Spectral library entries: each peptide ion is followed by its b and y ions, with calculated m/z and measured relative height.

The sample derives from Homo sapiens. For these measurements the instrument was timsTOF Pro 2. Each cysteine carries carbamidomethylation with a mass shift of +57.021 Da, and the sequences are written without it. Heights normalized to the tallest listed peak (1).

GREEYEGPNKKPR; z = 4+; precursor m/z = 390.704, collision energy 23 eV
272.172=0.372 [y2],321.706=0.232 [y5²⁺]
343.172=0.283 [b3],370.232=0.180 [y6²⁺]
398.743=0.174 [y7²⁺],400.267=0.646 [y3]
463.264=0.204 [y8²⁺],472.215=1.000 [b4]
528.362=0.412 [y4],609.317=0.149 [y10²⁺]
635.278=0.241 [b5],642.405=0.314 [y5]
739.457=0.064 [y6],796.479=0.037 [y7]

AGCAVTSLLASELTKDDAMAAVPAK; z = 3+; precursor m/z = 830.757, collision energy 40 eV
218.150=0.230 [y2],289.096=0.800 [b3]
315.203=0.660 [y3],360.134=0.470 [b4]
414.271=0.660 [y4],459.202=0.310 [b5]
485.308=0.120 [y5],556.345=0.210 [y6]
560.250=0.540 [b6],665.855=0.220 [y13²⁺]
730.377=0.590 [y14²⁺],758.423=0.290 [y8]
773.893=0.440 [y15²⁺],809.411=0.140 [y16²⁺]
865.953=0.550 [y17²⁺],873.450=0.110 [y9]
902.443=1.000 [b18²⁺],944.487=0.100 [b10]
966.011=0.410 [y19²⁺],988.477=0.410 [y10]
1016.535=0.700 [y20²⁺],1066.069=0.420 [y21²⁺]
1101.588=0.280 [y22²⁺],1116.572=0.310 [y11]
1217.620=0.100 [y12],1330.703=0.400 [y13]
1546.778=0.250 [y15]

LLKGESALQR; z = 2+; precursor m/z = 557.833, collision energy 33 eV
416.262=0.390 [y3],487.299=0.154 [y4]
541.334=0.060 [b5],574.331=0.363 [y5]
628.366=0.060 [b6],703.373=0.357 [y6]
760.395=1.000 [y7],812.488=0.121 [b8]
888.490=0.280 [y8],1001.574=0.060 [y9]

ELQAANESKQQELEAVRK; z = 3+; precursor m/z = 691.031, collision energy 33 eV
358.227=0.955 [y6²⁺],371.193=0.315 [b3]
442.230=0.303 [b4],602.362=0.663 [y5]
658.370=0.618 [y11²⁺],715.446=0.225 [y6]
722.891=0.820 [y12²⁺],779.913=0.966 [y13²⁺]
815.431=1.000 [y14²⁺],844.489=0.259 [y7]
850.950=0.674 [y15²⁺],914.979=0.393 [y16²⁺]
971.521=0.393 [y17²⁺],1100.606=0.483 [y9]

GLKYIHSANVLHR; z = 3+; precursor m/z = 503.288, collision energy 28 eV
312.178=0.449 [y2],356.711=0.321 [b6²⁺]
425.262=0.101 [y3],462.271=0.284 [b4]
467.254=1.000 [y8²⁺],492.767=0.542 [b9²⁺]
523.796=0.495 [y9²⁺],524.330=0.229 [y4]
542.301=0.899 [b10²⁺],575.355=0.211 [b5]
605.328=0.560 [y10²⁺],638.373=0.459 [y5]
669.375=0.661 [y11²⁺],709.410=0.605 [y6]
712.414=0.376 [b6],725.917=0.367 [y12²⁺]
796.442=0.330 [y7],799.446=0.349 [b7]
933.501=0.449 [y8],984.526=0.202 [b9]
1083.595=0.239 [b10]

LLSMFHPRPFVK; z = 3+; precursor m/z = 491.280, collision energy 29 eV
440.761=0.252 [y7²⁺],490.302=0.471 [y4]
514.295=0.967 [y8²⁺],579.816=0.455 [y9²⁺]
623.332=0.797 [y10²⁺],679.874=0.740 [y11²⁺]
743.456=1.000 [y6],880.515=0.211 [y7]
1027.584=0.285 [y8]

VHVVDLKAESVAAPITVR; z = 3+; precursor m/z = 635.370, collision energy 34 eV
237.135=0.211 [b2],375.235=0.829 [y3]
435.271=0.566 [b4],496.282=0.132 [b9²⁺]
539.798=0.132 [b10²⁺],550.298=0.592 [b5]
585.372=0.631 [y5],621.364=0.290 [y12²⁺]
656.409=0.368 [y6],663.382=0.382 [b6]
727.446=0.474 [y7],784.954=0.395 [y15²⁺]
791.477=0.263 [b7],815.962=0.276 [b16²⁺]
826.515=0.368 [y8],834.488=1.000 [y16²⁺]
913.547=0.355 [y9],1042.589=0.290 [y10]
1078.589=0.132 [b10],1113.626=0.355 [y11]

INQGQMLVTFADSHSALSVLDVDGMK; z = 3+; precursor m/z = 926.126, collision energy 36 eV
413.214=0.553 [b4],785.397=0.745 [b7]
884.466=0.596 [b8],946.957=1.000 [y18²⁺]
963.482=0.511 [y9],1114.554=0.766 [b21²⁺]
1118.553=0.894 [y21²⁺],1211.093=0.489 [y23²⁺]

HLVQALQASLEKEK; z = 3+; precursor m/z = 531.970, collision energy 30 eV
239.642=0.590 [b4²⁺],251.150=0.340 [b2]
323.692=1.000 [y5²⁺],350.219=0.710 [b3]
404.250=0.340 [y3],478.277=0.290 [b4]
523.298=0.490 [y9²⁺],533.293=0.490 [y4]
549.314=0.950 [b5],646.377=0.120 [y5]
662.398=0.110 [b6],733.409=0.890 [y6]
804.446=0.250 [y7],932.505=0.150 [y8]